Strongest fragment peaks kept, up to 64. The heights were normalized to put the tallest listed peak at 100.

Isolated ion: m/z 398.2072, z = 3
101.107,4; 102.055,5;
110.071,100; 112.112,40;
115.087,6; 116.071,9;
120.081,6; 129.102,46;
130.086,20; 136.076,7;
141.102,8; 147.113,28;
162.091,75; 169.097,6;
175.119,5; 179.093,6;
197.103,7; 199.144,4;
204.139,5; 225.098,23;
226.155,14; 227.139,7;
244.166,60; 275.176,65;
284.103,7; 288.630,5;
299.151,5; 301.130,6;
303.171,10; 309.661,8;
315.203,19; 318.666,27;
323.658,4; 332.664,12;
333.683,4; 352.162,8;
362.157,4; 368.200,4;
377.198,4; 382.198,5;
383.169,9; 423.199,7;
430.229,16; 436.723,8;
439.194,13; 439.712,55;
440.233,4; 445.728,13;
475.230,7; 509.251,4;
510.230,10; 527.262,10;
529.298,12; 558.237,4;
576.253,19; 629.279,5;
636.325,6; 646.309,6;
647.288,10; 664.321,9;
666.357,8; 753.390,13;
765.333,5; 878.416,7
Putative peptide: [Delta:H(2)C(2)]-IYHSHVDAPK [highly likely]
Explained intensity: 75% | Bond coverage: 8 of 9 | Taxon: Mus musculus | Neutral mass: 1191.600 Da
Explained peaks: 101.107 imm. K | 110.071 imm. H | 112.112 a(1) | 129.102 y(1)-18 | 130.086 y(1)-17 | 136.076 imm. Y | 141.102 int. AP-28 | 147.113 y(1) | 169.097 int. AP | 197.103 int. HS-28 | 225.098 int. HS | 226.155 y(2)-18 | 227.139 y(2)-17 | 244.166 y(2) | 275.176 a(2) | 301.130 int. YH | 303.171 b(2) | 315.203 y(3) | 323.658 b(5)-18^2+ | 332.664 b(5)^2+ | 333.683 y(6)^2+ | 352.162 int. HVD | 362.157 int. HSH | 377.198 y(7)^2+ | 382.198 b(6)^2+ | 423.199 int. HVDA | 430.229 y(4) | 436.723 y(8)-18^2+ | 439.194 int. SHVD | 439.712 b(7)^2+ | 440.233 b(3) | 445.728 y(8)^2+ | 475.230 b(8)^2+ | 509.251 b(4)-18 | 527.262 b(4) | 529.298 y(5) | 636.325 a(5) | 646.309 b(5)-18 | 664.321 b(5) | 666.357 y(6) | 753.390 y(7) | 878.416 b(7)

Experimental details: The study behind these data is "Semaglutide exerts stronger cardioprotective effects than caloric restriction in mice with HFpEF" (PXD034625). The sample was prepared from Mus musculus. Experimental condition: material: blood plasma. The enzyme used for digestion was trypsin. Fragment ions were generated by HCD.